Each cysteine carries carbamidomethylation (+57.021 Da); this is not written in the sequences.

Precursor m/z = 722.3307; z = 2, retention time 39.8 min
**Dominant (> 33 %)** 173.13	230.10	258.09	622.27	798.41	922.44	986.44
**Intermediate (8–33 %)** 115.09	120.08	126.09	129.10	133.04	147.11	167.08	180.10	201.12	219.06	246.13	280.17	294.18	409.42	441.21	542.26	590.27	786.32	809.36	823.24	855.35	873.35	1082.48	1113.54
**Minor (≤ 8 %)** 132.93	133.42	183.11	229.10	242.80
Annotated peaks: 147.11 y1 | 294.18 y2 | 441.21 y3 | 542.26 y4 | 786.32 y6 | 873.35 y7 | 986.44 y8 | 622.27 y10^2+ | 201.12 b2 | 129.10 y1-18 | 855.35 y7-18 | 1082.48 y9-64 | 183.11 b2-18 | 280.17 b3-18 | 173.13 a2 | 120.08 imm(F) | 133.04 imm(C(cam))
Match: LSPCLSDETM(+15.99)FK 99%
PTMs: oxidation on M10
Chemical formula: C61H98N14O22S2
Monoisotopic mass: 1442.6422 Da

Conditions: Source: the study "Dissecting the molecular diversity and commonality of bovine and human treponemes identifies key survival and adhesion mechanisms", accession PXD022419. Conditions of this sample: organism: Treponema pedis; material: cell pellet. The protease here was trypsin. The mass spectrometer used for acquisition was Q Exactive.